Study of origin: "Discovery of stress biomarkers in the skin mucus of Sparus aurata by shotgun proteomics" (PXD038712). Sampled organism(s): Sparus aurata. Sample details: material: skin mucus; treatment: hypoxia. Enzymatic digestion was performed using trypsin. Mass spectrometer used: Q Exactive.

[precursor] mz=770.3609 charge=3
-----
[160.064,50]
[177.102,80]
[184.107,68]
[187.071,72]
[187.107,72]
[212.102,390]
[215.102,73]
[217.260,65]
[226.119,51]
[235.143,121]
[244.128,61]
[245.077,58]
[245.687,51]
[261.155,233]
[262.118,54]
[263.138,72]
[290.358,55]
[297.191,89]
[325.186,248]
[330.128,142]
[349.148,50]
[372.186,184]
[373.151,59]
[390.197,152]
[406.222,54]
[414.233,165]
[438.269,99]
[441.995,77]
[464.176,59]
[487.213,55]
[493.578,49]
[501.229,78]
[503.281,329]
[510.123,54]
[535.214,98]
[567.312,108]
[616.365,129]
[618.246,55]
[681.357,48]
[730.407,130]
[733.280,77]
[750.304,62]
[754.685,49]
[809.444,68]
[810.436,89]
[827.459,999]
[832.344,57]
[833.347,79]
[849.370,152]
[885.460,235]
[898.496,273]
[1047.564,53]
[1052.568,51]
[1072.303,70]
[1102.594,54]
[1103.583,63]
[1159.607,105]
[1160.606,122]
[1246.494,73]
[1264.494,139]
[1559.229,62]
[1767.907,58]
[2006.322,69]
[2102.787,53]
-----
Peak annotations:
* 184.107 = int PN-CO
* 187.071 = int DA
* 212.102 = int PN
* 244.128 = y2-NH3+
* 245.077 = int DE
* 261.155 = y2+
* 262.118 = int GGF
* 325.186 = int PNI
* 349.148 = b3+
* 372.186 = y3-H2O+
* 390.197 = y3+
* 414.233 = y7++
* 438.269 = int PNIL
* 464.176 = b4+
* 503.281 = y4+
* 535.214 = b5+
* 567.312 = int PNILE
* 616.365 = y5+
* 618.246 = b6-H2O+
* 681.357 = int PNILEN
* 730.407 = y6+
* 733.280 = b7-NH3+
* 750.304 = b7+
* 809.444 = y7-H2O+
* 810.436 = y7-NH3+
* 827.459 = y7+
* 832.344 = b8-NH3+
* 849.370 = b8+
* 898.496 = y8+
* 1102.594 = y10+
* 1159.607 = y11+
* 1160.606 = y11+ isotope
* 1246.494 = b13-H2O+
* 1264.494 = b13+
Best hit: YGQDATNVGDEGGFAPNILENK (99%)
Modifications: none; Molecular formula: C99H149N27O37; Calculated monoisotopic mass: 2308.0608 Da; Precursor mass error: +0.0 ppm; Matched intensity: 70%; Cleavages seen: 15 of 21; Protein match: phosphopyruvate hydratase (eno1b, A0A671XLJ8); Protein's organism: Sparus aurata